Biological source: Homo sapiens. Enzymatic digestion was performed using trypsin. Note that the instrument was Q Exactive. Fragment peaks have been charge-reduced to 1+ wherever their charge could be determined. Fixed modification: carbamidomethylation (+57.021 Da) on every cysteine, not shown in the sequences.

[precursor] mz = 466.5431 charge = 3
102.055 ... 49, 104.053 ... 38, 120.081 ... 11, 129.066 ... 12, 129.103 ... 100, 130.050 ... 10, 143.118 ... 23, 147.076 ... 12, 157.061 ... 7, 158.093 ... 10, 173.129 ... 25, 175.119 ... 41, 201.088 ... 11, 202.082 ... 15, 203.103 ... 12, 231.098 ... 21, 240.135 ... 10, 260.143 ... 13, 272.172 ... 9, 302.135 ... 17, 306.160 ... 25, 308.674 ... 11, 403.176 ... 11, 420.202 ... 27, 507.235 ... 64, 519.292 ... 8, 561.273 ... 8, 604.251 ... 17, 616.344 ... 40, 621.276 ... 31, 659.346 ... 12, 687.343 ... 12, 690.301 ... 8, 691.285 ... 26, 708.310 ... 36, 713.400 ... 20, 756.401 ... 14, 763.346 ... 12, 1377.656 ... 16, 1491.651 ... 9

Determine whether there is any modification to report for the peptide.
None.

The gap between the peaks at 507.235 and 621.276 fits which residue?
Gap 114.041: asparagine (N), residue mass 114.043.

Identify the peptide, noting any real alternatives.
{"MKTEAESNSNMR": "confident"}

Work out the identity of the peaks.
{"immonium E": 102.055, "immonium M": 104.053, "y1-NH3": 158.093, "y1": 175.119, "internal EA": 201.088, "internal SN": 202.082, "internal TE-CO": 203.103, "internal TE": 231.098, "b2": 260.143, "y5-H2O(2+)": 302.135, "y2": 306.160, "y3-NH3": 403.176, "y3": 420.202, "y4": 507.235, "b5": 561.273, "y5-NH3": 604.251, "y5": 621.276, "y6-NH3": 691.285, "y6": 708.310}

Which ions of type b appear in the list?
b2 and b5.

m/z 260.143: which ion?
The ion b2 accounts for m/z 260.143: the first 2 residues (MK), charge 1+.